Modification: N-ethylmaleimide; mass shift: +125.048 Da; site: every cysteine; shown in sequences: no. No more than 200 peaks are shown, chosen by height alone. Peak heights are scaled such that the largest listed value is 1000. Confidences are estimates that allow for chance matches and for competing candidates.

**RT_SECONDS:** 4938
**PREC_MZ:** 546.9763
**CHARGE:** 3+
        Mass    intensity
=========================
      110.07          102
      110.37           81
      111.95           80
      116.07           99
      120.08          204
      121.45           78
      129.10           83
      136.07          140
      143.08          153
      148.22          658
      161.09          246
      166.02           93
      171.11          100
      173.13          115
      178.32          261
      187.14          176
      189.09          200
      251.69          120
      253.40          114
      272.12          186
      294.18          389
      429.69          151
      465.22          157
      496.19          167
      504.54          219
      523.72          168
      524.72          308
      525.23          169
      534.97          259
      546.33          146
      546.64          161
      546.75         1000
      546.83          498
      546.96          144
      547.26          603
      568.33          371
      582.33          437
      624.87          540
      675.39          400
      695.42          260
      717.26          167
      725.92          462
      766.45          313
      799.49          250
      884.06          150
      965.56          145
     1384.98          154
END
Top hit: STTTIGLAQALGAHLGK
Certainty: 99%
Modifications: none | Precursor mass error: -1.8 ppm | Share of listed intensity explained: 32% | Precursor neutral mass: 1637.907 Da | Order not fixed by the main ion series: S1-T2, G6-Q9, G12-K17
Fragment assignments:
582.33: y6
695.42: y7
766.45: y8
568.33: y12++
624.87: y13++
675.39: y14++
725.92: y15++
189.09: b2
129.10: y1-H2O
272.12: b3-H2O
161.09: a2
171.11: int IG
110.07: Imm-H

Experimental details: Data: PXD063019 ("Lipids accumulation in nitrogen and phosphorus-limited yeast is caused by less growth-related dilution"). The study's record names Yarrowia lipolytica and Rhodotorula toruloides. Conditions of this sample: strain: IFO0880; material: cells; method: label-free data-dependent acquisition, Orbitrap Fusion Lumos. Protease for the digest: trypsin. Fragmentation = HCD.